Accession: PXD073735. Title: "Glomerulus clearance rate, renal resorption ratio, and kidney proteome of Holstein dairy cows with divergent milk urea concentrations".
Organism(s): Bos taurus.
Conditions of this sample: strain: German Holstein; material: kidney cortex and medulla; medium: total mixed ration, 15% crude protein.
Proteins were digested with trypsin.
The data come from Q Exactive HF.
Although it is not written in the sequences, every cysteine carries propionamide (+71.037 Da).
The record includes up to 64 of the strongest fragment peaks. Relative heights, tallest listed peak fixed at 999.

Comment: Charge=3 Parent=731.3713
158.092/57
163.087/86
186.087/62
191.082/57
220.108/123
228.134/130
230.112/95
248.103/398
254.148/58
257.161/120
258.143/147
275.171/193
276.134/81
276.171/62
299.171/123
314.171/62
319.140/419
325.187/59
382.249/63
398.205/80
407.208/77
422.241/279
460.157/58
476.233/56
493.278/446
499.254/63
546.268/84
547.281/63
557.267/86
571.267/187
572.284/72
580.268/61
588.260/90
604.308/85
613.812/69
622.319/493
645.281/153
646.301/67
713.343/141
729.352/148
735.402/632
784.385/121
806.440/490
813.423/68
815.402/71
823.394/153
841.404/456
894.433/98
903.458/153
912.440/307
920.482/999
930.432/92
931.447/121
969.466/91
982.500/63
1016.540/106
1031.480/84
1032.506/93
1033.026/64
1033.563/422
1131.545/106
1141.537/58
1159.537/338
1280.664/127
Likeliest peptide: GATDDKGPVAGW(+3.99)INALEAFQK, probability 90%
Monoisotopic mass: 2191.0909 Da; Intensity explained: 84%; Bonds covered: 15 of 20; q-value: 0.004; From protein: Cytosolic non-specific dipeptidase (CNDP2, Q3ZC84); Organism: Bos taurus; Neutral mass: 2191.092 Da
Peak identities: 275.171 y2 +QK, 422.241 y3 +F, 493.278 y4 +A, 622.319 y5 +E, 735.402 y6 +L, 806.440 y7 +A, 920.482 y8 +N, 1033.563 y9 +I, 1280.664 y11 +GW(+3.99), 1032.506 y19^2+, 230.112 b3 +GAT, 588.260 b6 +DDK, 645.281 b7 +G, 841.404 b9 +PV, 912.440 b10 +A, 969.466 b11 +G, 1159.537 b12 +W(+3.99), 580.268 b12^2+, 729.352 b15^2+ +INA, 257.161 y2-H2O, 258.143 y2-NH3, 604.308 y5-H2O, 903.458 y8-NH3, 1016.540 y9-NH3, 823.394 b9-H2O, 894.433 b10-H2O, 476.233 b11-H2O^2+, 1141.537 b12-H2O, 571.267 b12-H2O^2+, 1131.545 a12, 158.092 int. NA-CO, 186.087 int. NA, 220.108 int. GW(+3.99)-CO, 228.134 int. IN, 248.103 int. GW(+3.99), 254.148 int. GPV, 276.134 int. FQ, 299.171 int. INA, 314.171 int. ALE, 319.140 int. AGW(+3.99), 325.187 int. GPVA, 398.205 int. DKGP